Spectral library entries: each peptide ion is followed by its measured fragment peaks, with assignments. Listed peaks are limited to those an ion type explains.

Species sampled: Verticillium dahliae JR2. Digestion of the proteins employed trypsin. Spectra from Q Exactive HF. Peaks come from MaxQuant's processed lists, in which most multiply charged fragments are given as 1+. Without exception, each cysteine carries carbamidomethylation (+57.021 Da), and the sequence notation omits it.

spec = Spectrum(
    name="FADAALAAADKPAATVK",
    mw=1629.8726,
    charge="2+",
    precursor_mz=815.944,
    peak_list=[
    (120.081,236,"Imm-F"),
    (129.102,90,"y1-H2O"),
    (130.086,35,"y1-NH3"),
    (147.113,90,"y1"),
    (187.071,63,"int AD"),
    (191.117,109,"a2"),
    (219.114,139,"b2"),
    (246.181,37,"y2"),
    (256.166,118,"int AAL"),
    (258.109,252,"int ADA"),
    (329.146,203,"int ADAA"),
    (334.140,555,"b3"),
    (347.227,74,"y3"),
    (371.191,39,"int DAAL"),
    (377.181,101,"a4"),
    (405.177,227,"b4"),
    (448.218,149,"a5"),
    (476.213,366,"b5"),
    (561.300,39,"a6"),
    (568.345,38,"y6-H2O"),
    (586.358,519,"y6"),
    (589.297,145,"b6"),
    (613.856,38,"y13++"),
    (660.332,123,"b7"),
    (706.886,43,"y15++"),
    (714.452,316,"y7"),
    (829.481,150,"y8"),
    (900.517,458,"y9"),
    (953.551,44,"y10-H2O"),
    (971.553,693,"y10"),
    (1042.590,1000,"y11"),
    (1155.674,671,"y12"),
    (1226.711,241,"y13"),
    (1297.749,53,"y14")
]
)
Posterior probability: 99%

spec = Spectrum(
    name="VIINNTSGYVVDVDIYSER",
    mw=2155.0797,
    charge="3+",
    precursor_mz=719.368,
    peak_list=[
    (175.119,235,"y1"),
    (185.165,184,"a2"),
    (187.108,175,"int VD-CO"),
    (213.160,146,"b2"),
    (215.103,62,"int VD"),
    (330.133,82,"int DVD"),
    (374.166,47,"y3-NH3"),
    (391.195,186,"y3"),
    (443.224,42,"int INNT"),
    (554.258,502,"y4"),
    (667.344,498,"y5"),
    (781.422,66,"b8-H2O"),
    (782.370,980,"y6"),
    (799.435,135,"b8"),
    (881.445,383,"y7"),
    (945.470,155,"b9-NH3"),
    (962.492,267,"b9"),
    (996.463,1000,"y8"),
    (1095.531,595,"y9"),
    (1194.583,58,"y10"),
    (1414.708,38,"y12")
]
)
Posterior probability: 99%

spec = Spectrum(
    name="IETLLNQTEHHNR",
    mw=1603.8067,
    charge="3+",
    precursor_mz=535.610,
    peak_list=[
    (175.119,586,"y1"),
    (215.140,1000,"a2"),
    (243.134,418,"b2"),
    (289.162,180,"y2"),
    (326.173,193,"b3-H2O"),
    (344.182,114,"b3"),
    (426.219,343,"y3"),
    (563.282,402,"y4"),
    (673.331,115,"y11-NH3++"),
    (692.326,263,"y5"),
    (793.374,451,"y6"),
    (904.405,64,"y7-NH3"),
    (921.432,250,"y7"),
    (1018.443,53,"y8-NH3"),
    (1035.474,926,"y8"),
    (1131.537,153,"y9-NH3"),
    (1148.556,937,"y9"),
    (1261.640,309,"y10"),
    (1362.689,809,"y11"),
    (1473.718,296,"y12-H2O"),
    (1491.734,187,"y12")
]
)
Posterior probability: 99%

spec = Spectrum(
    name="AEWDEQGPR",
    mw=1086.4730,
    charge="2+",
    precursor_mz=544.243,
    peak_list=[
    (84.045,41,"Imm-E-H2O"),
    (101.072,38,"Imm-Q"),
    (102.055,206,"Imm-E"),
    (127.088,31,"int GP-CO"),
    (155.082,212,"int GP"),
    (159.092,775,"Imm-W"),
    (173.093,706,"a2"),
    (175.120,209,"y1"),
    (201.087,303,"b2"),
    (255.144,33,"y2-NH3"),
    (272.172,82,"y2"),
    (302.112,102,"int WD"),
    (312.166,37,"y3-NH3"),
    (329.193,369,"y3"),
    (440.224,40,"y4-NH3"),
    (457.253,296,"y4"),
    (568.286,45,"y5-H2O"),
    (586.294,545,"y5"),
    (683.313,32,"y6-H2O"),
    (701.323,921,"y6"),
    (870.375,306,"y7-NH3"),
    (887.402,1000,"y7")
]
)
Posterior probability: 99%

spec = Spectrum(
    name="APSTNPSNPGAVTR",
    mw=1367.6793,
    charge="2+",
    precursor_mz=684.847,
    peak_list=[
    (141.102,111,"a2"),
    (157.097,13,"int PS-CO"),
    (158.093,42,"y1-NH3"),
    (167.082,12,"int PS-H2O"),
    (169.097,107,"b2"),
    (175.119,32,"y1"),
    (185.092,45,"int PS"),
    (216.099,26,"int TN"),
    (238.118,45,"b3-H2O"),
    (256.129,52,"b3"),
    (268.130,70,"int PST-H2O"),
    (276.167,25,"y2"),
    (281.124,14,"int NPS-H2O"),
    (286.139,30,"int PST"),
    (299.135,17,"int NPS"),
    (339.168,58,"b4-H2O"),
    (357.176,17,"b4"),
    (375.235,17,"y3"),
    (400.183,64,"int PSTN"),
    (443.224,15,"a5"),
    (449.745,12,"y9++"),
    (453.208,49,"b5-H2O"),
    (471.221,112,"b5"),
    (503.293,16,"y5"),
    (600.347,307,"y6"),
    (649.328,37,"y13++"),
    (714.387,57,"y7"),
    (801.424,93,"y8"),
    (880.465,12,"y9-H2O"),
    (898.474,1000,"y9"),
    (995.495,11,"y10-NH3"),
    (1012.517,211,"y10"),
    (1113.561,71,"y11"),
    (1200.599,133,"y12")
]
)
Posterior probability: 99%